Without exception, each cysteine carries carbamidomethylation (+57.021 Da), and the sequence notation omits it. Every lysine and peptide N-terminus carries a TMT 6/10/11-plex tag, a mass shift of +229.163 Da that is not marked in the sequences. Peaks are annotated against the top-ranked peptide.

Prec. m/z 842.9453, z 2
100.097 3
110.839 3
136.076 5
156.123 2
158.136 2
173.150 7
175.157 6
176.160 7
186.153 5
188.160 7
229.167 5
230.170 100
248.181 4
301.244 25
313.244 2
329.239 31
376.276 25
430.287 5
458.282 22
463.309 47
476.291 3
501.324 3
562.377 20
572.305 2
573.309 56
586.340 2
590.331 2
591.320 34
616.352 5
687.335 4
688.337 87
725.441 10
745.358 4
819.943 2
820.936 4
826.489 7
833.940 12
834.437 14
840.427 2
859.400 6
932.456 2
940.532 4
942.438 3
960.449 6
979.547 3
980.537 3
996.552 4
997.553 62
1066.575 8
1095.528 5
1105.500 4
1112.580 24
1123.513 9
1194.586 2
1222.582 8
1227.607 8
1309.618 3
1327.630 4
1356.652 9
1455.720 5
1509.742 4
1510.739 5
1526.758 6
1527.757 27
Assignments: 376.28: y1 +K | 463.31: y2 +S | 562.38: y3 +V | 725.44: y4 +Y | 826.49: y5 +T | 940.53: y6 +N | 997.55: y7 +G | 1112.58: y8 +N[Deamidated] | 1227.61: y9 +D | 1356.65: y10 +E | 329.24: b1 +V | 458.28: b2 +E | 573.31: b3 +D | 688.34: b4 +N[Deamidated] | 745.36: b5 +G | 859.40: b6 +N | 960.45: b7 +T | 1123.51: b8 +Y | 1222.58: b9 +V | 1309.62: b10 +S | 979.55: y7-H2O | 942.44: b7-H2O | 1105.50: b8-H2O | 301.24: a1 | 430.29: a2 | 932.46: a7 | 1194.59: a9 | 833.94: p-H2O^2 | 834.44: p-NH3^2 | 136.08: imm(Y) | 230.17: intact tag
First choice: VEDN[Deamidated]GNTYVSK
Match confidence: 99%
Other candidates: nothing close
Modifications: deamidation on N4
Elemental formula: C67[13C]8H119N15[15N]2O26
Theoretical neutral mass: 1683.8721 Da
Error: +2.3 ppm
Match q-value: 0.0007
Neutral mass: 1683.876 Da
Order taken from the database: none

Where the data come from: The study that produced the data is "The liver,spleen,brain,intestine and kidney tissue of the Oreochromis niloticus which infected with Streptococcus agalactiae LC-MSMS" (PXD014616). Sample origin: Oreochromis niloticus niloticus. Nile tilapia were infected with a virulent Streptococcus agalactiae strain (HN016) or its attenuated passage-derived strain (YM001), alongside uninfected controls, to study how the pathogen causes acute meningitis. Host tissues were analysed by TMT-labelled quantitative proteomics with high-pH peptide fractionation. The sample: fraction: 5. The proteins were cleaved with trypsin. Precursors were fragmented using HCD; instrument: Q Exactive.